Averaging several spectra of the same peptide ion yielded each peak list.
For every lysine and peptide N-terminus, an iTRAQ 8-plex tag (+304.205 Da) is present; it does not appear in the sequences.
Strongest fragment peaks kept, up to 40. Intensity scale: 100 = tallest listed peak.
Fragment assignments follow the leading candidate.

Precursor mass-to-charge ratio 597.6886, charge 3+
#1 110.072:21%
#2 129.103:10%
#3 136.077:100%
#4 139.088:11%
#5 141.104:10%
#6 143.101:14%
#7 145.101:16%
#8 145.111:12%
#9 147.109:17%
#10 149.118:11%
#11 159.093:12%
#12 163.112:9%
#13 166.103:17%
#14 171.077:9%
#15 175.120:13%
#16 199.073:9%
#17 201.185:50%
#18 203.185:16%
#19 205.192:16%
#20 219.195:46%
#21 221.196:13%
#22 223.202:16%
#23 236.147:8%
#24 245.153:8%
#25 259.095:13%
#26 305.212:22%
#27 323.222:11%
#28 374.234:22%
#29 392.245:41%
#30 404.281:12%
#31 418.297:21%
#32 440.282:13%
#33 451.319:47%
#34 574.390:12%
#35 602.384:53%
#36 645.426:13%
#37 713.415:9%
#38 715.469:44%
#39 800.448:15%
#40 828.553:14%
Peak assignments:
y1 451.319
y3 713.415
y4 800.448
b1 392.245
b3 602.384
b4 715.469
b5 828.553
a3 574.390
imm. Y 136.077
intact tag 305.212
Proposed sequence: SPILLYSDFK (99%)
Mods: only the fixed ones | Intensity explained: 43% | Backbone bonds with an ion: 7 of 9 | From protein: Glutamate synthase [NADPH] large chain (gltB, P09831) | Position in protein: 554-563 | Residues whose order the peaks leave open: P2-I3, D8-F9

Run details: The sample comes from Escherichia coli. Fragmentation technique: HCD.